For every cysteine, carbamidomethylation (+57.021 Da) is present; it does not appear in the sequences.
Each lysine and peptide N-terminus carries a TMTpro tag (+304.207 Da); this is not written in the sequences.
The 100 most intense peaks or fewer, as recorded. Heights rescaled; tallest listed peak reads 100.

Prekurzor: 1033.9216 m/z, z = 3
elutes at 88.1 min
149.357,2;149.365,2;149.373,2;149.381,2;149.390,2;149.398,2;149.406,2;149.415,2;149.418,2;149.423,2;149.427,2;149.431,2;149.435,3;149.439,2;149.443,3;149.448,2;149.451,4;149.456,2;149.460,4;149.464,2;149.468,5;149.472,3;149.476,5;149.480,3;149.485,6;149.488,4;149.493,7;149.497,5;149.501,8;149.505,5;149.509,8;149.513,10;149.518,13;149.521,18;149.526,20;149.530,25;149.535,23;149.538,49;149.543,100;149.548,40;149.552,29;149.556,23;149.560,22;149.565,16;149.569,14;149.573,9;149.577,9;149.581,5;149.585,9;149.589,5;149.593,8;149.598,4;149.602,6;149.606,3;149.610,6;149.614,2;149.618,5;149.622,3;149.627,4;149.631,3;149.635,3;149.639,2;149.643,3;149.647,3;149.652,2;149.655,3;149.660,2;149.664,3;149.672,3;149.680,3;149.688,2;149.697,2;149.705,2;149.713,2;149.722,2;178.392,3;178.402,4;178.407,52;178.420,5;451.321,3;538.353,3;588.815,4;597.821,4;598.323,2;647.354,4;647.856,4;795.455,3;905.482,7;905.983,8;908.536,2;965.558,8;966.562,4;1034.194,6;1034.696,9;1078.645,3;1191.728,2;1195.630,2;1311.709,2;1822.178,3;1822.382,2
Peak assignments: 451.32 -> y1 +K, 538.35 -> y2 +S, 795.46 -> y4 +QE, 908.54 -> y5 +I, 965.56 -> y6 +G, 1078.65 -> y7 +L, 1191.73 -> y8 +L, 1311.71 -> b10, 966.56 -> y6 M+1
Suggested sequence: FLGATTDTTVLEANAVLLGIQESK - 90%
Mods: only the fixed ones
Calculated monoisotopic mass: 3098.7360 Da
Precursor mass error: +2.2 ppm
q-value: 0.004
Protein match: Small ribosomal subunit protein bS1m (MRPS28, Q9Y2Q9)
Protein positions: 153-176
Organism: Homo sapiens

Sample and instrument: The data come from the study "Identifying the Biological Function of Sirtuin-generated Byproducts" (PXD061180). Sample source (organism): Homo sapiens. Conditions of this sample: strain: HCT116; material: cell lysate; extract: soluble fraction after 48-58 °C heat gradient; multiplexed treatments: water control, O-acetyl-ADP-ribose, ADP-ribose, nicotinamide, NAD, AMP (1 mM each). The peptides come from proteins digested with trypsin. Acquisition details: instrument Orbitrap Fusion Lumos, fragmentation HCD.